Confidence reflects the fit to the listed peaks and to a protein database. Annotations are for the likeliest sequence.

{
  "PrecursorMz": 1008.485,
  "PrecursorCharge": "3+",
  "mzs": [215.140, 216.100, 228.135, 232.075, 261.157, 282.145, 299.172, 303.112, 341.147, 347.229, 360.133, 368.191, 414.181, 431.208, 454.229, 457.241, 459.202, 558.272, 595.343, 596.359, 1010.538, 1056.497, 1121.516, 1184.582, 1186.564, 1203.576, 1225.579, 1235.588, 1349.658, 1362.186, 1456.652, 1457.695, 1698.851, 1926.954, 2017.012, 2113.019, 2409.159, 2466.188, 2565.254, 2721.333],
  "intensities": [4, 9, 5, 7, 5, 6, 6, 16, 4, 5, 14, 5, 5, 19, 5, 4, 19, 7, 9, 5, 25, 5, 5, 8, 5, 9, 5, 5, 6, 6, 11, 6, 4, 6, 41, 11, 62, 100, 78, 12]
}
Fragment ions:
228.135 → int. AGV
232.075 → b_2
299.172 → int. AAGV
303.112 → b_3
347.229 → y_3
360.133 → b_4
431.208 → a_5
459.202 → b_5
558.272 → b_6
595.343 → y_5
2409.159 → y_21
2466.188 → y_22
2565.254 → y_23
2721.333 → y_25
Possible peptides:
- C[Carbamidomethyl]AAGVVGPAEADIDFDIIRNDNDTFTVK (90%)
Mods: carbamidomethylation on C1
Molecular formula: C130H203N35O46S
Theoretical neutral mass: 3022.4342 Da
Intensity explained: 63%
Backbone bonds with an ion: 8 of 27
Protein match: Filamin-A isoform X1 (flna, A0A8M3AYA1)
Location: 814-841
Species: Danio rerio

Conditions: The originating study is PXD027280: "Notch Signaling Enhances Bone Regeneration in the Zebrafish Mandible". Species sampled: Danio rerio. Sample details: material: regenerating mandible tissue. Proteins were digested with trypsin. Data acquired on Q Exactive HF. Processing: isotope clusters collapsed and converted to charge 1; other peaks left as measured.